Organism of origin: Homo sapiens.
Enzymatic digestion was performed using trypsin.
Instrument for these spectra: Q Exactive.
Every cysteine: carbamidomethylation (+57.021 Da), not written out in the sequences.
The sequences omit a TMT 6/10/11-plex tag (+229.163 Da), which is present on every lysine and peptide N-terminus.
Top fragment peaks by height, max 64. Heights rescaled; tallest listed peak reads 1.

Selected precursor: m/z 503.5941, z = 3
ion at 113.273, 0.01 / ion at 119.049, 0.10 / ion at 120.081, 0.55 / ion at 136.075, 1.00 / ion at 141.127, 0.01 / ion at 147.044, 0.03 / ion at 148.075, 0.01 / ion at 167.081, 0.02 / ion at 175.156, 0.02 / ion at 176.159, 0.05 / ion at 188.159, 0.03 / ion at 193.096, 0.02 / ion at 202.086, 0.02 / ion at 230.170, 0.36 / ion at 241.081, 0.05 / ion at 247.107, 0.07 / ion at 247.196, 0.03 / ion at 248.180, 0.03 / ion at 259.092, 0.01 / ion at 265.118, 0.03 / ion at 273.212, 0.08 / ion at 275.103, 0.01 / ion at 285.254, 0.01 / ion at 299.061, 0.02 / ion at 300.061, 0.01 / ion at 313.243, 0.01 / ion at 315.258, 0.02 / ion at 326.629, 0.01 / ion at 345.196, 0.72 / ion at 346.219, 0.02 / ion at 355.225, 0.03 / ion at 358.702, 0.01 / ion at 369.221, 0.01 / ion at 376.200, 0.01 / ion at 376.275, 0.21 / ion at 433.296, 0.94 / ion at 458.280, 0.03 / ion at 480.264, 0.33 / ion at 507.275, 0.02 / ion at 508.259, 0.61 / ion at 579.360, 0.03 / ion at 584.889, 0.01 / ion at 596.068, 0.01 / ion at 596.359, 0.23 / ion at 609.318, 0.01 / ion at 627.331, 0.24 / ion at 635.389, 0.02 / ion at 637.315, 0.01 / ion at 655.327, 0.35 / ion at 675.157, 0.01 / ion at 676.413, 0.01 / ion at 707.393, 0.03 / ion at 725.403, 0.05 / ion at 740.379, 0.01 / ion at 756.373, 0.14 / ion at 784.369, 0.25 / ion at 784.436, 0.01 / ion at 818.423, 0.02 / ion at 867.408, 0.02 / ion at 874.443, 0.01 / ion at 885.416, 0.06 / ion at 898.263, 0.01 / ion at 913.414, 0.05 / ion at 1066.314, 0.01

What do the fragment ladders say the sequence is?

The precursor at m/z 503.5941 with charge 3+ has a neutral mass of 1507.760 Da.

y-ion series, C-terminus onward, starting at 19.018 (water plus a proton):
y1 376.275: +357.257 = K(+229.16)
y2 433.296: +57.021 = G
y3 596.359: +163.063 = Y
y4 725.403: +129.044 = E
Interval from the last y ion to the full peptide (MH+): 783.36 = a gap that this step does not resolve

In the b series, reading runs from the N-terminus and begins at a proton (1.007):
b1 345.196: +344.189 = D with the terminal +229.16
b2 508.259: +163.063 = Y
b3 655.327: +147.068 = F
b4 784.369: +129.042 = E
b5 913.414: +129.045 = E
The gap from the last b ion to the whole peptide (MH+, less water) is 577.34, which corresponds to a gap that this step does not resolve

We match the spectrum to DYFEEYGK, calculated mass 1507.760 Da.

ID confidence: 99%
Ions assigned:
376.275: y1
433.296: y2
596.359: y3
725.403: y4
345.196: b1
508.259: b2
655.327: b3
784.369: b4
913.414: b5
707.393: y4-H2O
637.315: b3-H2O
480.264: a2
627.331: a3
756.373: a4
885.416: a5
241.081: EE-H2O internal
259.092: EE internal
120.081: imm(F)
136.075: imm(Y)
230.170: intact tag